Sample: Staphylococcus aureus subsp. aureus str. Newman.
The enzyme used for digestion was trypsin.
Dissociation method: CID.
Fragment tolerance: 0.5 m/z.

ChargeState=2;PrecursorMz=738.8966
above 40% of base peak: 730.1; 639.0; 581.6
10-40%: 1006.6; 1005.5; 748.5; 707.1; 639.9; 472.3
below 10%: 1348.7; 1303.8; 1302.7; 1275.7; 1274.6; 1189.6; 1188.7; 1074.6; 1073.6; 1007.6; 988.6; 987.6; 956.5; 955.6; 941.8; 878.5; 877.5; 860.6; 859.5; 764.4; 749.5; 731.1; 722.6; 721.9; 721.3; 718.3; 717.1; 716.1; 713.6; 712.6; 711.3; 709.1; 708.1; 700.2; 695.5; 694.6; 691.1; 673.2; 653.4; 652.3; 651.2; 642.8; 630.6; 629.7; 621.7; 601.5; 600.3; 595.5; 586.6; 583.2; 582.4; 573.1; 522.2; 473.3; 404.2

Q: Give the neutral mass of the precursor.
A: 1475.779 Da, which is the difference m/z − 1.00728 multiplied by 2.

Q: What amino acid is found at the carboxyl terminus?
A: Arginine, R.

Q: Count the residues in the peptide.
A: Residue count: 12.

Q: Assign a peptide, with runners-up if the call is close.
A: AEDRKEFEALLR [very strong]

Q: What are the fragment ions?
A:
* 472.3 = b4 or y4
* 581.6 = y9²⁺
* 600.3 = b5
* 601.5 = y5
* 639.0 = y10²⁺
* 730.1 = p-H2O²⁺
* 748.5 = y6
* 749.5 = y6 iso1
* 877.5 = y7
* 878.5 = y7 iso1
* 1005.5 = b8 or y8
* 1189.6 = b10
* 1302.7 = b11
* 1303.8 = b11 iso1

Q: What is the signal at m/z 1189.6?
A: It is b10 at m/z 1189.6: the first 10 residues (AEDRKEFEAL), charge 1+.